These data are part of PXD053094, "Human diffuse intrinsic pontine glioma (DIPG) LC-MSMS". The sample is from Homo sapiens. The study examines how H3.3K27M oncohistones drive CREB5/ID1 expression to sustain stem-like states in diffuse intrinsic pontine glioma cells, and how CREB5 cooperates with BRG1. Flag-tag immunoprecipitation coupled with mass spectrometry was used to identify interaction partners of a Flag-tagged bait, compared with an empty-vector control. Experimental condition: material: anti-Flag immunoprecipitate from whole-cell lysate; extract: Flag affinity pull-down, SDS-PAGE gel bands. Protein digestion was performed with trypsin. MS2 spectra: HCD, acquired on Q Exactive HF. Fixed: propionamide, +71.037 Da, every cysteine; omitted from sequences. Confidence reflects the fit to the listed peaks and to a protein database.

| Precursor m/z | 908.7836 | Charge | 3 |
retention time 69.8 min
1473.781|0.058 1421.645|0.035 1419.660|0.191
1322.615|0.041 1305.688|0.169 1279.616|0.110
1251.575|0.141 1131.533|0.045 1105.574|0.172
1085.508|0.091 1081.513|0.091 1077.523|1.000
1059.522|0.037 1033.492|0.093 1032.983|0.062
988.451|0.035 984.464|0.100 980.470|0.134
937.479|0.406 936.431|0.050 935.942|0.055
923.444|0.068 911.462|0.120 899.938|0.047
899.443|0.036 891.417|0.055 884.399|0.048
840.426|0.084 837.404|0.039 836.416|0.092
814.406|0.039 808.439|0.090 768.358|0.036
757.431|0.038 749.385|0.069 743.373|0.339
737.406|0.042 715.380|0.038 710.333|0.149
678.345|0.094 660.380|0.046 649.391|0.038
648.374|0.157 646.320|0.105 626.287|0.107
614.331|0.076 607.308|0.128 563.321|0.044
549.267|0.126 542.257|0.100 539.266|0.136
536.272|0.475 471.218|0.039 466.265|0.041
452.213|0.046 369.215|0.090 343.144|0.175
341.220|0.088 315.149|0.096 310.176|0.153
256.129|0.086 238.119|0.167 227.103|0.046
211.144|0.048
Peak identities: y2 +YK at 310.18; y4 +PE at 536.27; y5 +A at 607.31; y6 +A at 678.35; y7 +A at 749.39; y8 +S at 836.42; y9 +S at 923.44; y10 +G at 980.47; y11 +P at 1077.52; y11 2+ at 539.27; y12 +C at 1251.58; y12 2+ at 626.29; y13 +A at 1322.62; y14 +P at 1419.66; y14 2+ at 710.33; y19 2+ at 935.94; y20 2+ +P at 984.46; y21 2+ +P at 1032.98; y22 2+ +P at 1081.51; b3 +ASP at 256.13; b4 +L at 369.22; b5 +P at 466.27; b6 +P at 563.32; b7 +P at 660.38; b8 +P at 757.43; b14 at 1305.69; b16 +PA at 1473.78; y11-H2O at 1059.52; b3-H2O at 238.12; a4 at 341.22; int(PL) at 211.14; int(EP) at 227.10; int(PAC) at 343.14; int(PPGAE) at 452.21; int(PGSSAA) at 471.22; int(PPPGAE) at 549.27; y21 2+ 13C at 1033.49
Peptide: ASPLPPPPPPPGAEPACPGSSAAAPEYK (0.99)
Modifications: only the fixed ones | Chemical formula: C123H186N30O38S | Share of listed intensity explained: 65% | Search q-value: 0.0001 | Protein: Putative RNA-binding protein 15B (RBM15B, Q8NDT2) | Organism: Homo sapiens | Measured neutral mass: 2723.329 Da | Stretches of unproven order: A1-P3, P10-E14, P25-E26, Y27-K28